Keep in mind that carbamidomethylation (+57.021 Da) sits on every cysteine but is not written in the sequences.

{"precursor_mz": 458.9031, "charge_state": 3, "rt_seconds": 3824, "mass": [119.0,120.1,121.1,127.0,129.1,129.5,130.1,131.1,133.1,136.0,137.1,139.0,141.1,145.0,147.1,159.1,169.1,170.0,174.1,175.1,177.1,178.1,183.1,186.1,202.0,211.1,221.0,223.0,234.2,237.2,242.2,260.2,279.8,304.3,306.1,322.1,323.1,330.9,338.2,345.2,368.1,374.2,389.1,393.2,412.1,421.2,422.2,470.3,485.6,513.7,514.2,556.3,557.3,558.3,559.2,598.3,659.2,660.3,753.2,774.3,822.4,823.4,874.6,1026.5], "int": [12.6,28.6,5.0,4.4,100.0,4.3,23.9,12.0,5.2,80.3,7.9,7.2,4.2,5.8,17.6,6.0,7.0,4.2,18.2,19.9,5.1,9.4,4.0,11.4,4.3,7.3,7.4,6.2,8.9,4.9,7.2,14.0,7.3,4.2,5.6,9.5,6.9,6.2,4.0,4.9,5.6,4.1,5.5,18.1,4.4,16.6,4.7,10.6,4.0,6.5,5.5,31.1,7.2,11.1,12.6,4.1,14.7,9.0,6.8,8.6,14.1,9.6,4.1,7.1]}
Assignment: GKYGFYTHVFR
Est. probability: 99%
Other contenders: none close
Modified residues: none
Molecular formula: C67H91N17O15
Error: -0.4 ppm
Share of listed intensity explained: 35%
Backbone bonds with an ion: 7 of 10
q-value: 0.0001
Interpreted peaks: immonium F = 120.1; immonium Y = 136.0; b2-NH3+ = 169.1; y1+ = 175.1; b2+ = 186.1; y3++ = 211.1; y4++ = 279.8; y2+ = 322.1; y3+ = 421.2; y3+ iso1 = 422.2; y8++ = 513.7; y4+ = 558.3; y10++ or y5+ = 659.2; y6+ = 822.4; y6+ iso1 = 823.4; y8+ = 1026.5

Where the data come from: The analysed material came from Mus musculus. Enzyme used for proteolysis: trypsin. Low-resolution MS/MS; allow 0.5 m/z on fragment masses.